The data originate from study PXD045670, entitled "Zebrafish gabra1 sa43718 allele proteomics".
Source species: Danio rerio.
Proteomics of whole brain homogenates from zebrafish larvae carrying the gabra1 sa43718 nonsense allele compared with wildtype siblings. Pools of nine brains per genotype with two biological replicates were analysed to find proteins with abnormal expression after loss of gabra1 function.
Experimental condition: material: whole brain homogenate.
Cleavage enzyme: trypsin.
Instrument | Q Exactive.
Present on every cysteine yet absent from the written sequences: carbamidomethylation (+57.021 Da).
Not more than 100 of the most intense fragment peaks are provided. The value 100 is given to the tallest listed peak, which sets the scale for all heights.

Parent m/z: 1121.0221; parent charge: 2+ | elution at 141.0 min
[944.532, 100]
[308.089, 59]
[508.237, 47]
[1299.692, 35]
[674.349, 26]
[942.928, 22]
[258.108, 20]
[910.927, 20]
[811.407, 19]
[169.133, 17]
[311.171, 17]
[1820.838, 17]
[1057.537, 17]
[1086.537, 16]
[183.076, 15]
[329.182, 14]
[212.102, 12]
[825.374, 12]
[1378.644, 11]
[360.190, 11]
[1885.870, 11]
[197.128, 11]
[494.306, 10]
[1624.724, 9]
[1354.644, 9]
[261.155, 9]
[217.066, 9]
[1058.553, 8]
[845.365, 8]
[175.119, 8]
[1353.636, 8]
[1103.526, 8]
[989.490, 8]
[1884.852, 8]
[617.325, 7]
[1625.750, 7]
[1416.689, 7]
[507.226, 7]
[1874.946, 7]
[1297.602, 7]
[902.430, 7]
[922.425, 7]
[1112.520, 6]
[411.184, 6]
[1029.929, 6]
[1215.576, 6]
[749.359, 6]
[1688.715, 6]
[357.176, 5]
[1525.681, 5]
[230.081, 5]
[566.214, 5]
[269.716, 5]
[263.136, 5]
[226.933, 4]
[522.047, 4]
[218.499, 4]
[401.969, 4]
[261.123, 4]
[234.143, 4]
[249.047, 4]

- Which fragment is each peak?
  b2-H2O = 183.076; b3 = 258.108; y2 = 261.155; a4 = 329.182; b4 = 357.176; internal-PVY = 360.190; internal-PVYM[Oxidation] = 507.226; y6 = 617.325; y7 = 674.349; y8 = 811.407; y9-NH3 = 922.425; y16++ = 942.928; y10 = 1086.537; precursor-NH3++ = 1112.520; y11 = 1215.576; y12 = 1378.644; y13 = 1525.681; b14 = 1624.724; y14 = 1688.715; y16 = 1884.852; y16 13C = 1885.870

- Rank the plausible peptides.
  EAGVPVYM[Oxidation]YEFQHGPSTANK (prob. 0.99)

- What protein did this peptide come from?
  Carboxylic ester hydrolase (ces2a, Q08BF1), residues 428 to 447.

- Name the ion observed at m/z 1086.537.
  Ion: y10. m/z: 1086.537. Corresponds to the last 10 residues (FQHGPSTANK), charge 1+.

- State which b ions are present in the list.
  b3, b4 and b14.

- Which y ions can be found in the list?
  y2, y6, y7, y8, y10, y11, y12, y13, y14 and y16.